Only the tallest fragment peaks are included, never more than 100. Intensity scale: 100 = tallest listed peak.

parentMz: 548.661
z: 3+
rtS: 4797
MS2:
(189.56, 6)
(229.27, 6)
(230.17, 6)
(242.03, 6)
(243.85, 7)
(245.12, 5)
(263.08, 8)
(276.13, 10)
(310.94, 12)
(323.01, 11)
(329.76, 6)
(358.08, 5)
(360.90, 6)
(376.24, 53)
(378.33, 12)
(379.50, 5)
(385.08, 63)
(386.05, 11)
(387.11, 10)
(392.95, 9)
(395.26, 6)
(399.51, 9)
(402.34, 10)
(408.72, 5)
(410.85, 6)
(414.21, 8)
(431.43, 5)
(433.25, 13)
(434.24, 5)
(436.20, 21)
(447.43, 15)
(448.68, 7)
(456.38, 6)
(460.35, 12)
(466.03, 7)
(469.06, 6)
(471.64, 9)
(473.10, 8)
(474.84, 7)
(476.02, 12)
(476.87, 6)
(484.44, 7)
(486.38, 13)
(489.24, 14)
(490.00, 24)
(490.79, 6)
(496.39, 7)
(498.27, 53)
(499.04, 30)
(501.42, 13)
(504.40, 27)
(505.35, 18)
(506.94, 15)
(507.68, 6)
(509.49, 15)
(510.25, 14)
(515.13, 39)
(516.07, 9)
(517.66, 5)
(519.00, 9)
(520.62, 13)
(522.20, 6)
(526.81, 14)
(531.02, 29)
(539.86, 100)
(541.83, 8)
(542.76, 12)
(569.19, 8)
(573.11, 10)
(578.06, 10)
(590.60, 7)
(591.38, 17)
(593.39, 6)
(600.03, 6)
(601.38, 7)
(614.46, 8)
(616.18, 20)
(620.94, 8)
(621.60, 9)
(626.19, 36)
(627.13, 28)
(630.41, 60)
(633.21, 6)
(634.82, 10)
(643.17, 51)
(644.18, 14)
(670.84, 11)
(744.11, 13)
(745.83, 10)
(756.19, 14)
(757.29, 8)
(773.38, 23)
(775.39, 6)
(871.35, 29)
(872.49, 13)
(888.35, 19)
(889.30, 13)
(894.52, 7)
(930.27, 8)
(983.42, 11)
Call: [+229.1629]-ATIQLDFQLPIR
Chance of being right: 99%
Mods: a TMT 6/10/11-plex tag on the N-terminus
Chemical formula: C73[13C]4H127N18[15N]O20
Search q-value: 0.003
Precursor neutral mass: 1642.961 Da
Termini: one end was not made by the enzyme
Order taken from the database: A1-I3, P10-R12
Fragment assignments:
| m/z | ion |
|---|---|
| 385.08 | y3 +PIR |
| 498.27 | y4 +L |
| 626.19 | y5 +Q |
| 773.38 | y6 +F |
| 888.35 | y7 +D |
| 501.42 | y8 2+ +L |
| 515.13 | b3 +[+229.1629]-ATI |
| 643.17 | b4 +Q |
| 871.35 | b6 +LD |
| 630.41 | b9 2+ +FQL |
| 542.76 | prec-H2O 3+ |
| 386.05 | y3 13C |
| 516.07 | b3 13C |
| 644.18 | b4 13C |
| 872.49 | b6 13C |
| 889.30 | y7 13C |

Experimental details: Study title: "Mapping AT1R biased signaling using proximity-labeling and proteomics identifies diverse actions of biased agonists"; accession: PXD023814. The sample derives from Homo sapiens. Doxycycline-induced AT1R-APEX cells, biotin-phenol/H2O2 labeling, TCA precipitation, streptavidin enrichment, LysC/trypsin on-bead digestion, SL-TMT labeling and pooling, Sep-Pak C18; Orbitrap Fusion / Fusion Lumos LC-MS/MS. Recorded for this sample: material: cells (streptavidin-enriched proximity-labeled proteins); genotype: doxycycline-inducible AT1R-APEX overexpression; extract: biotin-streptavidin enrichment; method: TMT multiplexed labeling, Orbitrap. Digested with trypsin. Fragmented by CID. Fragments were measured at unit resolution, so match them within 0.5 m/z.